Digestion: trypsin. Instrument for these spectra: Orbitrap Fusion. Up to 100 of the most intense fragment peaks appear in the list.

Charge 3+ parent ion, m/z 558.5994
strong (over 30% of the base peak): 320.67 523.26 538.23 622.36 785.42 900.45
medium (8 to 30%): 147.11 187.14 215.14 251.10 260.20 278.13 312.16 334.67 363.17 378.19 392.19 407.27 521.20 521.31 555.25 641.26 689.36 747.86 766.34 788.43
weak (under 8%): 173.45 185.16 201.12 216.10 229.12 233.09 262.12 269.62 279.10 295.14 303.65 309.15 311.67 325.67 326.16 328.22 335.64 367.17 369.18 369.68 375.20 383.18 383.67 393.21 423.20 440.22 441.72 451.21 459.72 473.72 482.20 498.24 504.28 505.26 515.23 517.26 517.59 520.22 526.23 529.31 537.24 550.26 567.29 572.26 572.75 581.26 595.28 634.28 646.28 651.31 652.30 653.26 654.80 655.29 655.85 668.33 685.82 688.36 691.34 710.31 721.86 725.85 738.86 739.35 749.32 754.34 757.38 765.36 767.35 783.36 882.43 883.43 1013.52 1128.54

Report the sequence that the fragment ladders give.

Precursor m/z = 558.5994, charge = 3+, neutral mass = 1672.776 Da.

With water plus a proton (19.018) as the starting point, the y ladder from the C-terminus reads:
y1 147.11: +128.09 = K
y2 260.20: +113.09 = L/I
y3 407.27: +147.07 = F
y4 521.31: +114.04 = N
y5 622.36: +101.05 = T
y6 785.42: +163.06 = Y
y7 900.45: +115.03 = D
y8 1013.52: +113.07 = L/I
MH+ exceeds the last y ion by 660.26, corresponding to unidentified residues

These steps get as far as {660.26}LDYTNFLK, leaving the gaps open. I and L are not distinguished.

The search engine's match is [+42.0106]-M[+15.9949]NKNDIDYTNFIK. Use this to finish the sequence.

[+42.0106]-M[+15.9949]NKND weighs 660.254, for the gap of 660.26.
Whole peptide: calculated 1672.777 Da, measured 1672.776.

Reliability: 98%
Peak annotations:
- y1, 147.11
- y2, 260.20
- int(TNF), 363.17
- int(NFI), 375.20
- y6++, 393.21
- y3, 407.27
- y7-H2O++, 441.72
- y4-NH3, 504.28
- y4, 521.31
- int(YTNF), 526.23
- y5, 622.36
- y6, 785.42
- y7-H2O, 882.43
- y7-NH3, 883.43
- y7, 900.45
- y8, 1013.52